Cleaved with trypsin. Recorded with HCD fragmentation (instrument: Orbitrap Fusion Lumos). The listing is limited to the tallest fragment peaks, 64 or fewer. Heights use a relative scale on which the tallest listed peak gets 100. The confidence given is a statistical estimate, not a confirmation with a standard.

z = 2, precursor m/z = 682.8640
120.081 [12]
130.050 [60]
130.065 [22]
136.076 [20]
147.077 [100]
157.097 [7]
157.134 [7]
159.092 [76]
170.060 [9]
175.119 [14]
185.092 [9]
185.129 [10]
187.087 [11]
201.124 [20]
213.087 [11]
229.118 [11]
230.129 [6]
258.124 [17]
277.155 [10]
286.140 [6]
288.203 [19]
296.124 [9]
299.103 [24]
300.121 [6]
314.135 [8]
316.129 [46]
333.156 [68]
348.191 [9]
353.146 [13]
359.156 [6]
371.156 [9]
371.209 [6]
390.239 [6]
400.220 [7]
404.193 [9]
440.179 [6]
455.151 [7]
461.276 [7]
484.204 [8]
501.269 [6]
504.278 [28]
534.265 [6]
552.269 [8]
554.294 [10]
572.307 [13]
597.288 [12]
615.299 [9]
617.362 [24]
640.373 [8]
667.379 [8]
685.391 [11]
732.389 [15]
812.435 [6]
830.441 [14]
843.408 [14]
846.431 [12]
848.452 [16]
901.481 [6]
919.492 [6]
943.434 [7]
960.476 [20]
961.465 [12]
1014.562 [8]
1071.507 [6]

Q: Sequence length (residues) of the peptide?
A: Its length is 12 residues.

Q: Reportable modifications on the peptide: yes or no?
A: No, none to report.

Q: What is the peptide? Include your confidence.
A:
- LATTGQLYLAWQ [99%]

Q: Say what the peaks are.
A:
y1-NH3 130.050
Imm-Y 136.076
y1 147.077
a2 157.134
Imm-W 159.092
b2 185.129
int(AW-CO) 230.129
int(AW) 258.124
int(LY) 277.155
y2-NH3 316.129
y2 333.156
int(YLA) 348.191
int(LAW) 371.209
int(LYL) 390.239
int(TGQL) 400.220
y3 404.193
int(LYLA) 461.276
b6-H2O 554.294
b6 572.307
b7-H2O 667.379
b7 685.391
b8-H2O 830.441
b8 848.452
b10-H2O 1014.562

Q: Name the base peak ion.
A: m/z 147.077 represents y1, namely the last residue (Q), charge 1+.